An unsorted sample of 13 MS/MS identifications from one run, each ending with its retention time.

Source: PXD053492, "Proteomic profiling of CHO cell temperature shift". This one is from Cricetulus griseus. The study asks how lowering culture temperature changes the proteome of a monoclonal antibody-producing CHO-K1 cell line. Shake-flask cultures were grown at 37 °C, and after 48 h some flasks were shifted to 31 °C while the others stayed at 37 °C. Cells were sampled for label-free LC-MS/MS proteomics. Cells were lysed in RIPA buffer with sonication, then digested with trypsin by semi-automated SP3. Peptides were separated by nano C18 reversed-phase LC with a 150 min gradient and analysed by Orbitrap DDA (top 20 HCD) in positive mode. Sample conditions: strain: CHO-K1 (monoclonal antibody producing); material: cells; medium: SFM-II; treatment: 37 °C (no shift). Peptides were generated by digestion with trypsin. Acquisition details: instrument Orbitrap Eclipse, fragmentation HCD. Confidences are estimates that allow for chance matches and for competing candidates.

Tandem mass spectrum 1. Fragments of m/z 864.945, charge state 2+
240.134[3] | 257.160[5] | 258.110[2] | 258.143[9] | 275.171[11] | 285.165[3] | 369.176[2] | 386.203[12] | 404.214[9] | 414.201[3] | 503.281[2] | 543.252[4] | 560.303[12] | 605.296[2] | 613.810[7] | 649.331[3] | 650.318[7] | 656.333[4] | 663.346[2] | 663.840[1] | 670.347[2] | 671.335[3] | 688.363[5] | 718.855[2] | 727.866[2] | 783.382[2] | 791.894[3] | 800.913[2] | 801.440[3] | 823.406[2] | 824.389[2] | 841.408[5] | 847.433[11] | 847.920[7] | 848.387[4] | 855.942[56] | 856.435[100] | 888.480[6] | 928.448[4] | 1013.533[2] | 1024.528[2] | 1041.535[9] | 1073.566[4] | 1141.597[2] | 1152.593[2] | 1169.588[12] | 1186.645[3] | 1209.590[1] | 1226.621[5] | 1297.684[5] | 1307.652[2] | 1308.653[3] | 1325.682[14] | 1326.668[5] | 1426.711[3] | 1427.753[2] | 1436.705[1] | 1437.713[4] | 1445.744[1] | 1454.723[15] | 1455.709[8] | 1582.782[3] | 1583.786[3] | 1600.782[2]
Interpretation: QREELGQSLQGVEQK (confidence 99%)
Assigned peaks:
275.171,y2
404.214,y3
503.281,y4
560.303,y5
688.363,y6
801.440,y7
888.480,y8
1073.566,y10
1186.645,y11
800.913,y14^2
285.165,b2
543.252,b4
656.333,b5
841.408,b7
928.448,b8
1041.535,b9
1169.588,b10
1226.621,b11
613.810,b11^2
1325.682,b12
663.346,b12^2
1454.723,b13
727.866,b13^2
1582.782,b14
791.894,b14^2
257.160,y2-18
258.143,y2-17
386.203,y3-18
670.347,y6-18
671.335,y6-17
1297.684,y12-18
1426.711,y13-18
1583.786,y14-17
823.406,b7-18
824.389,b7-17
1209.590,b11-17
605.296,b11-17^2
1308.653,b12-17
1436.705,b13-18
1437.713,b13-17
718.855,b13-18^2
783.382,b14-17^2
1013.533,a9
1141.597,a10
855.942,p-18^2
856.435,p-17^2
258.110,int(EQ)
414.201,int(QGVE)
Eluted at 45.1 min

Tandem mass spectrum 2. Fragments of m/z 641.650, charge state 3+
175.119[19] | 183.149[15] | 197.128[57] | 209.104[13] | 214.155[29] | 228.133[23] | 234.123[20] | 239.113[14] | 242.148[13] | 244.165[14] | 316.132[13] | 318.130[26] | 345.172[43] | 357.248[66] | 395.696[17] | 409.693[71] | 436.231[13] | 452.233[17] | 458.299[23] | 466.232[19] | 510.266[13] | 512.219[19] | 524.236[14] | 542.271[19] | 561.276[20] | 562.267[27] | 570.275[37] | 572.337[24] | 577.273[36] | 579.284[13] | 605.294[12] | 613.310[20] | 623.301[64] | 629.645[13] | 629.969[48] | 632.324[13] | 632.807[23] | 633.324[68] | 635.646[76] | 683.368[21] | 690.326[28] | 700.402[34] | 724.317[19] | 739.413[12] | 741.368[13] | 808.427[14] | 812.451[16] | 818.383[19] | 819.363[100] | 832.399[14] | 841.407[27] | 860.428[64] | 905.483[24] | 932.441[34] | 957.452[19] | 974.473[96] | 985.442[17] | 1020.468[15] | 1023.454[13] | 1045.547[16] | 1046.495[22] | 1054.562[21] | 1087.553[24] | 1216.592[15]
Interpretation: QLEAHQEINC[Carbamidomethyl]QNTPLK (confidence 99%)
Assigned peaks:
357.248,y3
458.299,y4
572.337,y5
700.402,y6
860.428,y7
974.473,y8
1087.553,y9
1216.592,y10
741.368,y12^2
841.407,y14^2
242.148,b2
579.284,b5
683.368,y6-17
957.452,y8-17
832.399,y14-18^2
561.276,b5-18
562.267,b5-17
690.326,b6-17
345.172,b6-18^2
818.383,b7-18
819.363,b7-17
409.693,b7-18^2
932.441,b8-17
466.232,b8-18^2
1046.495,b9-17
724.317,b12-18^2
214.155,a2
635.646,p-18^3
209.104,int(AH)
228.133,int(IN)
Eluted at 45.7 min

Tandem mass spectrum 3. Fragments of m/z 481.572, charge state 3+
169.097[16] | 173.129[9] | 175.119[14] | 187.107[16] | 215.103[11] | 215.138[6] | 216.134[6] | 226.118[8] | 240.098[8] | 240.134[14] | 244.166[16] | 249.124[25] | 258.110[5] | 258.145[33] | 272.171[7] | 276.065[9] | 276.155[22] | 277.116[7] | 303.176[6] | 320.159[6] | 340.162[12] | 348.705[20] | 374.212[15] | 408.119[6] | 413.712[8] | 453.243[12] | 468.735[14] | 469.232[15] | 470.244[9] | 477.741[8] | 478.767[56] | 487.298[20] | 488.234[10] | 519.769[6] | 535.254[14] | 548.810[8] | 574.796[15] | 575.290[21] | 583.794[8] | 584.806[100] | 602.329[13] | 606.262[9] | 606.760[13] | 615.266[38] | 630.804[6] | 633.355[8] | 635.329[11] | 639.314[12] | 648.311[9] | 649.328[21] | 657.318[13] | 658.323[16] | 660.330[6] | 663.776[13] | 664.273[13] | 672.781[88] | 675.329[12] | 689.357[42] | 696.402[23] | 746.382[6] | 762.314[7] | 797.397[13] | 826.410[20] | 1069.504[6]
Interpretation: FEQLQHQQQEK (confidence 99%)
Assigned peaks:
276.155,y2
660.330,y5
797.397,y6
519.769,y8^2
583.794,y9^2
648.311,y10^2
277.116,b2
258.145,y2-18
574.796,y9-18^2
575.290,y9-17^2
639.314,y10-18^2
249.124,a2
Probably co-isolated: VDC[Carbamidomethyl]DQHSDIAQR/3 at m/z 481.88, with y1 175.119, b2 215.103, y2 303.176, y3 374.212, y4 487.298, y5 602.329, y6 689.357, y7 826.410, y9 1069.504
Eluted at 22.7 min

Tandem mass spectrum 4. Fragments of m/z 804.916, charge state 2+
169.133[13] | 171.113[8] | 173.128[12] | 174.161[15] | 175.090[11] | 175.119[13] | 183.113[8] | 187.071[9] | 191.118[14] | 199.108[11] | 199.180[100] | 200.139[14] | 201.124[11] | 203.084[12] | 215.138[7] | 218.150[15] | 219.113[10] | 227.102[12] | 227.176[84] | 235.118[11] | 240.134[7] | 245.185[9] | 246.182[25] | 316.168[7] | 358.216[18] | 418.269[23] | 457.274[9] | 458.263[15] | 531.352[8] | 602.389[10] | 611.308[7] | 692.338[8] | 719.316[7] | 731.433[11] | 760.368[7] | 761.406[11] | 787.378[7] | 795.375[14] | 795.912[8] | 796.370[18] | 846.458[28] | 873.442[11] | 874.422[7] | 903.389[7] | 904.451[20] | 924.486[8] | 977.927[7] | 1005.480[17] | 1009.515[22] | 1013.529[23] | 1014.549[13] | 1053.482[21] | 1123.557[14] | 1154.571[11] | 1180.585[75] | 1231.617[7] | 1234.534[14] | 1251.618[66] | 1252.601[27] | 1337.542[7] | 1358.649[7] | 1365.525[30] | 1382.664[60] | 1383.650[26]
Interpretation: LIMAGNYDEALSIAK (confidence 99%)
Assigned peaks:
218.150,y2
418.269,y4
531.352,y5
602.389,y6
731.433,y7
846.458,y8
1009.515,y9
1123.557,y10
1180.585,y11
1251.618,y12
1382.664,y13
227.176,b2
358.216,b3
200.139,y2-18
201.124,y2-17
199.180,a2
795.912,p-18^2
175.090,int(MA-28)
203.084,int(MA)
316.168,int(IMA)
Eluted at 93.0 min

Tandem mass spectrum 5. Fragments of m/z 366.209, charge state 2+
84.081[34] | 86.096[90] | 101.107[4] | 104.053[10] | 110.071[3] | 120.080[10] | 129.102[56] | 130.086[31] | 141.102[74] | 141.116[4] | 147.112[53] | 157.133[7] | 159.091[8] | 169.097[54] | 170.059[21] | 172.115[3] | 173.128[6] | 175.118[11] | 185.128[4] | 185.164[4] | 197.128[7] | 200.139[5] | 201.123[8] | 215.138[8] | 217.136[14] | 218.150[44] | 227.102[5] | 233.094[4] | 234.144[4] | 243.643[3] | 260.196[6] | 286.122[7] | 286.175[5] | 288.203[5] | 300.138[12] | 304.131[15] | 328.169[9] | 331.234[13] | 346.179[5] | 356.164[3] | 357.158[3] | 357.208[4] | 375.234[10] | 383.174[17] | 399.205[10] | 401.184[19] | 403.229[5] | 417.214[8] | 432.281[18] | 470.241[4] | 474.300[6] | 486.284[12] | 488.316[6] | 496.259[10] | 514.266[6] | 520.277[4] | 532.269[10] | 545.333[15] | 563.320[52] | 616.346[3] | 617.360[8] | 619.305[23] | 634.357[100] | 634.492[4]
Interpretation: KAEANAK (confidence 90%)
Assigned peaks:
147.112,y1
218.150,y2
403.229,y4
532.269,y5
200.139,b2
129.102,y1-18
130.086,y1-17
201.123,y2-17
101.107,a1
84.081,imm. K-17
Eluted at 53.2 min

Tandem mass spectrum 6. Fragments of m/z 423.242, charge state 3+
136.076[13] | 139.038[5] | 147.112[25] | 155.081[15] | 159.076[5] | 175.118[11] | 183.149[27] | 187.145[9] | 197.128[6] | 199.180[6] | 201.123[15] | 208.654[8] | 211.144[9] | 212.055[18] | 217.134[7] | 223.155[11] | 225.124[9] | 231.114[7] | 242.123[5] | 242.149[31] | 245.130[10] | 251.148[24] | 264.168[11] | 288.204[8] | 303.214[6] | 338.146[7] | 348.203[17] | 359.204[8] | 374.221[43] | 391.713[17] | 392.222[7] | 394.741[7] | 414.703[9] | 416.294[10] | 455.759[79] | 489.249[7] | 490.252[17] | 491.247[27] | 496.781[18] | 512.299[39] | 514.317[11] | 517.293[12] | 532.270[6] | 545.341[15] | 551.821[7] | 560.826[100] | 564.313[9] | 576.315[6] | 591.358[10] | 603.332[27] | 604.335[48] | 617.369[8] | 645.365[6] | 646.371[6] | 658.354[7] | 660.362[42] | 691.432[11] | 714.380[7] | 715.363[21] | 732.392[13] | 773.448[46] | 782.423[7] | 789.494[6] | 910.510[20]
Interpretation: FPLHLDEIRK (confidence 99%)
Assigned peaks:
147.112,y1
303.214,y2
416.294,y3
208.654,y3^2
545.341,y4
660.362,y5
773.448,y6
910.510,y7
455.759,y7^2
512.299,y8^2
560.826,y9^2
374.221,y9^3
245.130,b2
264.168,y4-18^2
551.821,y9-18^2
217.134,a2
348.203,int(PLH)
576.315,int(PLHLD)
Eluted at 60.0 min

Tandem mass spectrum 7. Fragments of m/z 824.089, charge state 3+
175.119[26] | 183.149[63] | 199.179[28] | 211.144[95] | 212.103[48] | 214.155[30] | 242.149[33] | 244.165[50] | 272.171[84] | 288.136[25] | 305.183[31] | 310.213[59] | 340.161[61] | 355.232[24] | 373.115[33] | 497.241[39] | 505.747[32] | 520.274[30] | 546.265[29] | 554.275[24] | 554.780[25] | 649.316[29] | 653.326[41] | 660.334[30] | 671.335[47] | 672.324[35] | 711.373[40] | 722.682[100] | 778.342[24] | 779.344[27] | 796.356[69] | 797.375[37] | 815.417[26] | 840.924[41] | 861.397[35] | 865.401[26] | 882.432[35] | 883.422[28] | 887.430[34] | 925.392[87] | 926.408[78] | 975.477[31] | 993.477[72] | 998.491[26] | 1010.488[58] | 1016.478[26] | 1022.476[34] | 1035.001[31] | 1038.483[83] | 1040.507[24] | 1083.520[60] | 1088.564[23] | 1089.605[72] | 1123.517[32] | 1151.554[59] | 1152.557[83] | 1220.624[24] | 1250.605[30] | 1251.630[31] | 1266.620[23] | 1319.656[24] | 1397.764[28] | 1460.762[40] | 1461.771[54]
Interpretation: QLIDSNPNQPLVILEM[Oxidation]ESGASAK (confidence 99%)
Assigned peaks:
305.183,y3
520.274,y6
649.316,y7
796.356,y8
925.392,y9
1038.483,y10
1151.554,y11
1250.605,y12
1460.762,y14
242.149,b2
355.232,b3
671.335,b6
882.432,b8
1010.488,b9
1220.624,b11
778.342,y8-18
861.397,y9-64
653.326,b6-18
865.401,b8-17
993.477,b9-17
214.155,a2
310.213,int(PLV)
340.161,int(PNQ)
1152.557,y11 iso1
1461.771,y14 iso1
Eluted at 114.5 min

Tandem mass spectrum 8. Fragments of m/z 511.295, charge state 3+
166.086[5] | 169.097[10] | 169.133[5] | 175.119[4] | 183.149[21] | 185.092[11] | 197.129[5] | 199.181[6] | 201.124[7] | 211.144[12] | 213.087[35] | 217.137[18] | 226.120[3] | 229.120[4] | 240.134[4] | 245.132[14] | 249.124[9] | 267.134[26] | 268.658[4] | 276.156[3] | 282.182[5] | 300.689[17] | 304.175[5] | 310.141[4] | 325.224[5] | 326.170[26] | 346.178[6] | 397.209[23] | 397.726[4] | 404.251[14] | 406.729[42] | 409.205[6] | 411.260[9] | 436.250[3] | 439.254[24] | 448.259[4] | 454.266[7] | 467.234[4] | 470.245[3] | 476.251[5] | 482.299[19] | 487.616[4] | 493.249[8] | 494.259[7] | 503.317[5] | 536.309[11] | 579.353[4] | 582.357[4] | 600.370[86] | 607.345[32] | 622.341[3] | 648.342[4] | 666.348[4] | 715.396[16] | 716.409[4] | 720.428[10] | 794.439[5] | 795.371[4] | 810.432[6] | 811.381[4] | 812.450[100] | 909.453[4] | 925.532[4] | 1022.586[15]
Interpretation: APLDIPIPDPVKEK (confidence 99%)
Assigned peaks:
276.156,y2
404.251,y3
503.317,y4
600.370,y5
300.689,y5^2
715.396,y6
812.450,y7
406.729,y7^2
925.532,y8
1022.586,y9
487.616,y13^3
169.097,b2
282.182,b3
397.209,b4
607.345,b6
720.428,b7
582.357,y5-18
794.439,y7-18
397.726,y7-18^2
454.266,y8-18^2
579.353,a6
169.133,int(PV-28)
183.149,int(PL-28)
185.092,int(PD-28)
197.129,int(PV)
201.124,int(LD-28)
211.144,int(PL)
213.087,int(PD)
229.120,int(LD)
310.141,int(PDP)
325.224,int(PVK)
326.170,int(PLD)
409.205,int(PDPV)
439.254,int(PLDI)
536.309,int(PLDIP)
666.348,int(PDPVKE)
Eluted at 85.2 min

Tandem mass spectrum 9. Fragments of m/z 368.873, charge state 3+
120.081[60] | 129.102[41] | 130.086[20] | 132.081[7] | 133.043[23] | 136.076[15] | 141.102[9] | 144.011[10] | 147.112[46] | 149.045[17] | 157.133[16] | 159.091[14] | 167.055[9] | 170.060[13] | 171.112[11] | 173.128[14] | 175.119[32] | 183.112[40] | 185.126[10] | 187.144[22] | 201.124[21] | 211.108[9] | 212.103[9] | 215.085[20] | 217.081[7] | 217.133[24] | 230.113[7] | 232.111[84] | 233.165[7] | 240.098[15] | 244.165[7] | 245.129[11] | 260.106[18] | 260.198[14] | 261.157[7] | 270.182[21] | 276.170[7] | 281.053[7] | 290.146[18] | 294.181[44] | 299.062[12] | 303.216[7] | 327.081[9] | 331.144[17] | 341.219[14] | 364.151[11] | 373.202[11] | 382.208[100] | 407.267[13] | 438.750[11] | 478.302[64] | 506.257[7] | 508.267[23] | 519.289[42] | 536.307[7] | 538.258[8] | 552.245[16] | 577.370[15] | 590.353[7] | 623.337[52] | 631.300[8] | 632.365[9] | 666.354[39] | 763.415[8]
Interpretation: EVLPFTDRK (confidence 99%)
Assigned peaks:
147.112,y1
303.216,y2
519.289,y4
666.354,y5
763.415,y6
382.208,y6^2
438.750,y7^2
129.102,y1-18
130.086,y1-17
373.202,y6-18^2
211.108,b2-18
201.124,a2
364.151,int(FTD)
120.081,imm. F
Eluted at 50.7 min

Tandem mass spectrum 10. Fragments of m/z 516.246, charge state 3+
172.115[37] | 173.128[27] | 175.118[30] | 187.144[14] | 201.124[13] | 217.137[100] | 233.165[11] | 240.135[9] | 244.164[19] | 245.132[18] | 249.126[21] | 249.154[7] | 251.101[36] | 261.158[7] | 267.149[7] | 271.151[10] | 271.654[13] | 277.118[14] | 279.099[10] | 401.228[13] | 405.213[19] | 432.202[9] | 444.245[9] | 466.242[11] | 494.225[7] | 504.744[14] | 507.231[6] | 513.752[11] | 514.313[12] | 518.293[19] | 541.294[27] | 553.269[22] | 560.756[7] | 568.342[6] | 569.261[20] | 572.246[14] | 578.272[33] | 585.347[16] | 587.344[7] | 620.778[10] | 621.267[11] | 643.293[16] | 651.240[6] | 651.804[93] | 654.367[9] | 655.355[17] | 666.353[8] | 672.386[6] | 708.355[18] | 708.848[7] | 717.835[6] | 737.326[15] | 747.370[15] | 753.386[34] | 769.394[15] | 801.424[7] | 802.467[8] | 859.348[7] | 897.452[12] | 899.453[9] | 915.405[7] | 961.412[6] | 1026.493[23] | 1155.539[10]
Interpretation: MLFEEQNHLTER (confidence 99%)
Assigned peaks:
175.118,y1
405.213,y3
518.293,y4
655.355,y5
769.394,y6
897.452,y7
1026.493,y8
513.752,y8^2
1155.539,y9
578.272,y9^2
651.804,y10^2
708.355,y11^2
245.132,b2
504.744,y8-18^2
569.261,y9-18^2
643.293,y10-17^2
217.137,a2
233.165,int(LF-28)
261.158,int(LF)
277.118,int(FE)
466.242,int(NHLT)
Eluted at 58.4 min

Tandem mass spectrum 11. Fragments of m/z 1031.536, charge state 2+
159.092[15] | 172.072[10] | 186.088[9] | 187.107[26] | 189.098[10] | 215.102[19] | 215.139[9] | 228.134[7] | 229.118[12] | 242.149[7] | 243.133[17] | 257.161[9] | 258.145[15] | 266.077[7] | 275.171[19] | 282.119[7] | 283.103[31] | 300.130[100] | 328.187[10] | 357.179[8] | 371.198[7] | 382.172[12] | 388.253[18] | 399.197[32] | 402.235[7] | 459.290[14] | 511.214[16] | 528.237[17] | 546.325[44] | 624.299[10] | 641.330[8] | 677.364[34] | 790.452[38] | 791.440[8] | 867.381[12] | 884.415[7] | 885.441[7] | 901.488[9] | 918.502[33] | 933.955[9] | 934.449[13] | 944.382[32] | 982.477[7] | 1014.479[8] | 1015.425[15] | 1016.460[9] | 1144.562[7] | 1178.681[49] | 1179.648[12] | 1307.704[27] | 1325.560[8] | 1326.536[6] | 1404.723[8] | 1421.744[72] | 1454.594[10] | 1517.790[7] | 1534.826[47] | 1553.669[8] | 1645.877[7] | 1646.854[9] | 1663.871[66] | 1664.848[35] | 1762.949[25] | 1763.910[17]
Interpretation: NGQVELNEFLQLMSAIQK (confidence 99%)
Assigned peaks:
275.171,y2
388.253,y3
459.290,y4
546.325,y5
677.364,y6
790.452,y7
918.502,y8
1307.704,y11
1421.744,y12
1534.826,y13
1663.871,y14
1762.949,y15
172.072,b2
300.130,b3
399.197,b4
528.237,b5
641.330,b6
884.415,b8
1144.562,b10
257.161,y2-18
258.145,y2-17
901.488,y8-17
1404.723,y12-17
1517.790,y13-17
1645.877,y14-18
1646.854,y14-17
282.119,b3-18
283.103,b3-17
382.172,b4-17
511.214,b5-17
624.299,b6-17
867.381,b8-17
186.088,int(GQ)
215.139,int(EL-28)
228.134,int(QV)
229.118,int(VE)
242.149,int(LQ)
243.133,int(EL)
357.179,int(QVE)
Eluted at 135.4 min

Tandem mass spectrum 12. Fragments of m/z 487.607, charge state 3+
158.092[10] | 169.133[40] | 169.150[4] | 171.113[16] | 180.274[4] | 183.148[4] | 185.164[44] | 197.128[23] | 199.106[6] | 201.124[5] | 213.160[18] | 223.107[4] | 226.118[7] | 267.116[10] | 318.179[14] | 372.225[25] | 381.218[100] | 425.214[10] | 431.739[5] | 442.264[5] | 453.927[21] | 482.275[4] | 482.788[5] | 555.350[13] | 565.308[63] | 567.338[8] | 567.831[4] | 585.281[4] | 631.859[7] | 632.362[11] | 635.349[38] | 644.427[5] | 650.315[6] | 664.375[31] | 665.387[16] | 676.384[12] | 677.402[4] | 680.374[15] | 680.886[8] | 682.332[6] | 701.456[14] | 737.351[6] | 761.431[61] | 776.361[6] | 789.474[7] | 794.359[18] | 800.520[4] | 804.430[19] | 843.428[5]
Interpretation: TPEGISIKPLYSR (confidence 99%)
Assigned peaks:
425.214,y3
635.349,y5
318.179,y5^2
482.275,y8^2
567.338,y10^2
631.859,y11^2
680.374,y12^2
453.927,y12^3
199.106,b2
585.281,b6
158.092,y1-17
171.113,a2
632.362,y11^2 iso1
Eluted at 65.1 min

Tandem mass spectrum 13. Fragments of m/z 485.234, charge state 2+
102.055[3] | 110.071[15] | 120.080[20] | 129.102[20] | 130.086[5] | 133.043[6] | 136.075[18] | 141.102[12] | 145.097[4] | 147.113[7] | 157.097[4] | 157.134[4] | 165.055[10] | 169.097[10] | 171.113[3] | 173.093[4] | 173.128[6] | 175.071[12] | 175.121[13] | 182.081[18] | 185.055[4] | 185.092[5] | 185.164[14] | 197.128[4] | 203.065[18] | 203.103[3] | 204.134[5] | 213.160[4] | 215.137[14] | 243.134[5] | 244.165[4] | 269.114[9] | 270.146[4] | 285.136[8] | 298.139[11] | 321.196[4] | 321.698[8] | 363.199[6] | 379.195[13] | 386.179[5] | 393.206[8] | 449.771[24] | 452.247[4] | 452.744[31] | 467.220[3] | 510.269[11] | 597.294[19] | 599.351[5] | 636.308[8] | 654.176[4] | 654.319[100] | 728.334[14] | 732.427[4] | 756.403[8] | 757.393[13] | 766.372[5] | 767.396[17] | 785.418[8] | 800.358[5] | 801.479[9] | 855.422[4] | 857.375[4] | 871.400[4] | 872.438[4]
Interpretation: DSLGSFSTR (confidence 99%)
Assigned peaks:
175.121,y1
363.199,y3
510.269,y4
597.294,y5
654.319,y6
767.396,y7
203.065,b2
636.308,y6-18
185.055,b2-18
298.139,b3-18
175.071,a2
120.080,imm. F
Eluted at 52.9 min